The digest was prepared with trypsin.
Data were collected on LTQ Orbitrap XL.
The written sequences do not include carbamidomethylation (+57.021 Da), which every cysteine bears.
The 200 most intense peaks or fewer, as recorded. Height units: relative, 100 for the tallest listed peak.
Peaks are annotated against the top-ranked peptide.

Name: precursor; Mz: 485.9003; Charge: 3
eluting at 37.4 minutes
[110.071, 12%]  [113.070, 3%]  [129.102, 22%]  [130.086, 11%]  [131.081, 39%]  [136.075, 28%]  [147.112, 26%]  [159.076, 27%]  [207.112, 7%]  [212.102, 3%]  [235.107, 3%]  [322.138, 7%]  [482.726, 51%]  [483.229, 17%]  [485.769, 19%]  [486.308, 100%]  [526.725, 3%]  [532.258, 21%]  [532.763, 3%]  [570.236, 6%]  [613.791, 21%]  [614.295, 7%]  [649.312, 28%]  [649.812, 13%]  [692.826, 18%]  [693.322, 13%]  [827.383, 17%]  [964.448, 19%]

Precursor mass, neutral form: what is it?
1454.679 Da; that is (m/z − 1.00728) times 3.

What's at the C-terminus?
Lysine, K.

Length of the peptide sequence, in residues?
Residues: 13.

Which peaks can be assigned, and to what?
mz,ion
147.112,y1
827.383,y7
964.448,y8
482.726,y8^2
532.258,y9^2
613.791,y10^2
649.312,y11^2
692.826,y12^2
159.076,b2
570.236,b10^2
129.102,y1-18
130.086,y1-17
212.102,b3-18
131.081,a2
207.112,int AY-28
235.107,int AY
322.138,int SAY
110.071,Imm-H
136.075,Imm-Y
483.229,y8^2+i
532.763,y9^2+i
614.295,y10^2+i
649.812,y11^2+i
693.322,y12^2+i

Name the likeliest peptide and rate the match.
#1 ASAYVHEEHDAVK	very strong, 99%